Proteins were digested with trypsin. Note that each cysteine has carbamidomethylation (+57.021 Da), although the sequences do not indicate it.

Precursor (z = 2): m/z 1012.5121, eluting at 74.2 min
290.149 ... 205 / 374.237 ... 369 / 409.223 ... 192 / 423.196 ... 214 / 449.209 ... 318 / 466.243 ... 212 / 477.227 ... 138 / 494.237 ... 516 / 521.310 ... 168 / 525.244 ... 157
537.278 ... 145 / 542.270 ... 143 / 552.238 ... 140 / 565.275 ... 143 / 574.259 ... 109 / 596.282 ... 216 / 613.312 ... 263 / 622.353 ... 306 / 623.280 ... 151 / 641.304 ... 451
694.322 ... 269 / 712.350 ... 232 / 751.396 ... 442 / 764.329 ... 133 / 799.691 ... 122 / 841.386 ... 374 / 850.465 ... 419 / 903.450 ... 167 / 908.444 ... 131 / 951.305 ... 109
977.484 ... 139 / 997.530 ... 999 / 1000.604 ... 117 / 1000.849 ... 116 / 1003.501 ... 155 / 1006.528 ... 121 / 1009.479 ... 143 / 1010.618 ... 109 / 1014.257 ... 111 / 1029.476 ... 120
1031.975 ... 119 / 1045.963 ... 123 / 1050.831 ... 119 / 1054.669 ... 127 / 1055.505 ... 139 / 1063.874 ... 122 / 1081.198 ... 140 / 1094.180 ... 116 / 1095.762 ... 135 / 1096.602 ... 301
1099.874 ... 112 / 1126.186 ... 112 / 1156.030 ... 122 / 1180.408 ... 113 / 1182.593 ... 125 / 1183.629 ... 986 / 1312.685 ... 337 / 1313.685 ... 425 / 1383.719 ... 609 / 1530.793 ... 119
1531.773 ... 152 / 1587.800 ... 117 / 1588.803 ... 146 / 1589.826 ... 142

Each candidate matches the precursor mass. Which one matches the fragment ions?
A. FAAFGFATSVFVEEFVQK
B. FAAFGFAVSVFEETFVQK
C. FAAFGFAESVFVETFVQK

Selected: C, FAAFGFAESVFVETFVQK. Looking at matched b and y ions, we get 11 for A, 14 for B and 18 for C.

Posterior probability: 99%
Identified fragments: 374.237 (y3); 521.310 (y4); 622.353 (y5); 751.396 (y6); 850.465 (y7); 997.530 (y8); 1096.602 (y9); 1183.629 (y10); 1312.685 (y11); 1383.719 (y12); 1530.793 (y13); 1587.800 (y14); 903.450 (y16²⁺); 290.149 (b3); 494.237 (b5); 641.304 (b6); 712.350 (b7); 841.386 (b8); 694.322 (b7-H2O); 1009.479 (b10-H2O); 466.243 (a5); 613.312 (a6); 1003.501 (parent-H2O²⁺); 1313.685 (y11+i); 1588.803 (y14+i)